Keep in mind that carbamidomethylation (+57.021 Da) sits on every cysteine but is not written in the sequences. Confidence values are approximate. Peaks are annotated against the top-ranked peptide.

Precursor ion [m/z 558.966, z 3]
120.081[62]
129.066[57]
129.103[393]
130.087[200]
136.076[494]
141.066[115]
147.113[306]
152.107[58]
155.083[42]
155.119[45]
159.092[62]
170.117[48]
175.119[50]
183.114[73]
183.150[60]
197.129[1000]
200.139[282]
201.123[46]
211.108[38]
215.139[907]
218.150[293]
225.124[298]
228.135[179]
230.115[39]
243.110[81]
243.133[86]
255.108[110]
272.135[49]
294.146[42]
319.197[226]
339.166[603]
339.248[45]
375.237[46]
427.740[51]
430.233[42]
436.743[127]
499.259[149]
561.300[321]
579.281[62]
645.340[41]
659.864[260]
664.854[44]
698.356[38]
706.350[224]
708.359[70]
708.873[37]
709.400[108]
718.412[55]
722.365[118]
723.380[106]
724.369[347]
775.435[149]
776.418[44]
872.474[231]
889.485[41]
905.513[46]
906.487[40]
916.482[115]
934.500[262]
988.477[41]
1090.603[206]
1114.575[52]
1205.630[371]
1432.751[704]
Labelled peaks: 215.139 is a2+, 1432.751 is y12+, 339.166 is b3-H2O+, 136.076 is immonium Y, 129.103 is y1-H2O+, 1205.630 is y10+, 724.369 is y6+, 561.300 is y5+, 147.113 is y1+, 225.124 is b2-H2O+, 218.150 is y2+, 200.139 is y2-H2O+, 934.500 is y8+, 659.864 is y11++, 319.197 is y3+, 706.350 is y6-H2O+, 1090.603 is y9+, 130.087 is y1-NH3+, 228.135 is LN internal, 499.259 is NLDR internal, 916.482 is y8-H2O+, 723.380 is b6-H2O+, 243.133 is b2+, 243.110 is NQ internal, 708.359 is y12-NH3++, 1114.575 is b9+, 272.135 is DR internal, 201.123 is y2-NH3+, 430.233 is y4-NH3+, 230.115 is QT internal
ID: ELNLDRPIYNQTAK, near certain
Modifications: none | Monoisotopic mass: 1673.8737 Da | Matched intensity: 70% | Bond coverage: 10 of 13 | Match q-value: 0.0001

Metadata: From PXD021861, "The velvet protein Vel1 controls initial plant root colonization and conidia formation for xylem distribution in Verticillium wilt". Sample organism: Verticillium dahliae JR2. Experimental condition: strain: JR2; material: mycelium; medium: potato dextrose medium; time: 72 h growth; extract: GFP-Trap affinity pull-down. The peptides result from digestion with trypsin. The instrument used was Q Exactive HF. Charge deconvolution was applied to those fragments whose charge was readable.